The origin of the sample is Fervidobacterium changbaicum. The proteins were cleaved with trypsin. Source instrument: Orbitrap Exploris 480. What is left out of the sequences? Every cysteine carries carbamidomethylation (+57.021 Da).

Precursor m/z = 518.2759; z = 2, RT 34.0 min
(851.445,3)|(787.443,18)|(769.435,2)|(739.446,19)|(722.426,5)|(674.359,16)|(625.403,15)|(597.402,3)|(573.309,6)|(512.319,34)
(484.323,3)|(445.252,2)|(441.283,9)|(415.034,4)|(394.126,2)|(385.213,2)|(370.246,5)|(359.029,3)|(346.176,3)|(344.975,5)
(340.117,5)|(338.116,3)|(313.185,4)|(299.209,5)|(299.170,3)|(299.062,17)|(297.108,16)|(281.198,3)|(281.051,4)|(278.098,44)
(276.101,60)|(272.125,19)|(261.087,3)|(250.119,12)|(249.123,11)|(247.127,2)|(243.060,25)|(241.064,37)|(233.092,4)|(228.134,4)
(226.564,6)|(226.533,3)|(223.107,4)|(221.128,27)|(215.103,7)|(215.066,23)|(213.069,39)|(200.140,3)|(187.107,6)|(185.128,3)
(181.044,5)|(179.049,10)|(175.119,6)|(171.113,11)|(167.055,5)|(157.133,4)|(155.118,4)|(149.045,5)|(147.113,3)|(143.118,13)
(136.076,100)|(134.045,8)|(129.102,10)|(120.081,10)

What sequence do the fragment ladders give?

Neutral precursor mass: 1034.537 Da, from m/z 518.2759 at charge 2+.

b-ion series, N-terminus onward, starting at 1.007 (a proton):
b2 200.140: +199.133 = a gap (could be A + K, in either order)
b3 299.209: +99.069 = V
b4 370.246: +71.037 = A
b5 441.283: +71.037 = A
b6 512.319: +71.036 = A
b7 625.403: +113.084 = L/I
b8 739.446: +114.043 = N
The whole peptide (MH+ - H2O) lies 278.09 above the last b ion, matching a gap (could be D + Y, or M + M(+15.99), in either order)

These steps get as far as <gap 199.133>VAAALN<gap 278.09>, leaving the gaps open. Each L may be isoleucine.

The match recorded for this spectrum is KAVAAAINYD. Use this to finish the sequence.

199.133: KA, 199.132 by calculation
278.09: YD, 278.090 by calculation
Total: 1034.540 Da calculated, 1034.537 Da from the precursor.

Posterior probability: 99%
Identified fragments: 134.045 (y1), 297.108 (y2), 200.140 (b2), 299.209 (b3), 370.246 (b4), 441.283 (b5), 512.319 (b6), 625.403 (b7), 739.446 (b8), 394.126 (y3-NH3), 281.198 (b3-H2O), 722.426 (b8-NH3), 484.323 (a6), 299.170 (internal-AIN), 313.185 (internal-AVAA), 136.076 (imm(Y))